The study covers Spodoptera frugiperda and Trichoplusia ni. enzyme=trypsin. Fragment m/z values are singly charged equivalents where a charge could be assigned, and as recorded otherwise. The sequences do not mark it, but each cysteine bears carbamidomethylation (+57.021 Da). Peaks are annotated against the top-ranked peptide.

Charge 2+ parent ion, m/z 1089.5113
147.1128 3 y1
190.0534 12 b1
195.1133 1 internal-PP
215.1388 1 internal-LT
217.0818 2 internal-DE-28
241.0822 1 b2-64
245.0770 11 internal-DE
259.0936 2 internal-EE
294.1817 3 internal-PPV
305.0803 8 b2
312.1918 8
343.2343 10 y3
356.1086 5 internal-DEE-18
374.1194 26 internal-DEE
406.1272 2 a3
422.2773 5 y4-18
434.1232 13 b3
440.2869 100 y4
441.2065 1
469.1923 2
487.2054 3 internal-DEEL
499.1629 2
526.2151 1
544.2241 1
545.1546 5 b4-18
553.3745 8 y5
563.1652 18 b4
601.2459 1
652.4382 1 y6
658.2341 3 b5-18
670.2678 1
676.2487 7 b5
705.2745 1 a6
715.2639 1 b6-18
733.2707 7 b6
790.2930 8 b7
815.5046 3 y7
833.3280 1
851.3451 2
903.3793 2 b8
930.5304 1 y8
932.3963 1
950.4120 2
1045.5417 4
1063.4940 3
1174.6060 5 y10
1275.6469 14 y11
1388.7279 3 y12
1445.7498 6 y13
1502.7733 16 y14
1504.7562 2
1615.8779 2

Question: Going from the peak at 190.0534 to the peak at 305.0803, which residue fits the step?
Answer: The step is 115.0269; aspartate (D) has residue mass 115.0269 and matches it.

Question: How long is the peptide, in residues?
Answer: Its length is 19 residues.

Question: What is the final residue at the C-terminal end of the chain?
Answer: That is lysine (K).

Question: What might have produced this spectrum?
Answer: [+42.0106]-M[+15.9949]DEELGGLTEDDYVLPPVK (99%)

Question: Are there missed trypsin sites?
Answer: The peptide contains none.

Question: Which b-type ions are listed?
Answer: b1, b2, b3, b4, b5, b6, b7 and b8.